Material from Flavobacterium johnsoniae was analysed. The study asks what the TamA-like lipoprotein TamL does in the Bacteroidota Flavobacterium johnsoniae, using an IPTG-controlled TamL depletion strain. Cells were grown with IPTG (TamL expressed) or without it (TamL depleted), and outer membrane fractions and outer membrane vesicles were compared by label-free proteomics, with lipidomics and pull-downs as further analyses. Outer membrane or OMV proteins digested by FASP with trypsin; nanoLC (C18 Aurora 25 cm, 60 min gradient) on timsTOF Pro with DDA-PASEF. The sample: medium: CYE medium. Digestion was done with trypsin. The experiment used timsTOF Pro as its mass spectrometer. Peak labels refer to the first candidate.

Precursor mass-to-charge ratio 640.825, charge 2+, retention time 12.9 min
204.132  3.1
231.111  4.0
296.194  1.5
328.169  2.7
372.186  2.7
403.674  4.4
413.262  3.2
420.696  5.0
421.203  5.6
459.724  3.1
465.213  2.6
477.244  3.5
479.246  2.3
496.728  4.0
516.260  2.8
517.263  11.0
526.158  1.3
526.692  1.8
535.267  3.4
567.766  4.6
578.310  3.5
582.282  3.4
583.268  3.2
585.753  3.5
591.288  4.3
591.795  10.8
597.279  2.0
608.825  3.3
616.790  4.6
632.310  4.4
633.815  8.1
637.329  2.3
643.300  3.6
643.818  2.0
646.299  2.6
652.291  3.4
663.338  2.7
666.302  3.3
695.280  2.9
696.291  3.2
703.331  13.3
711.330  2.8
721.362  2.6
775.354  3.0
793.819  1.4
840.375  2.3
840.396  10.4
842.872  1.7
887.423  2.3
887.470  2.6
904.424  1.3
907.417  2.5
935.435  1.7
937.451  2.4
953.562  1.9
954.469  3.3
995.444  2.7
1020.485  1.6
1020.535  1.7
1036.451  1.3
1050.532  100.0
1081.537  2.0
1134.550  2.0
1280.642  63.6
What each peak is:
328.169 → b3
372.186 → y3-NH3
420.696 → y8^2
477.244 → y9^2
479.246 → int. MPLH
517.263 → y5
567.766 → b11^2
578.310 → b5
582.282 → y11-H2O^2
591.288 → y11^2
632.310 → precursor-NH3^2
703.331 → y7
840.396 → y8
1020.485 → b10
1050.532 → y10
1134.550 → b11
1280.642 → precursor
Candidate: VMPLHGEGAQNK, confident, 99%
Molecular formula: C54H89N17O17S; Theoretical neutral mass: 1279.6343 Da; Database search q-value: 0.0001; Observed mass: 1279.635 Da; Order not shown by the fragments: G6-E7, G8-Q10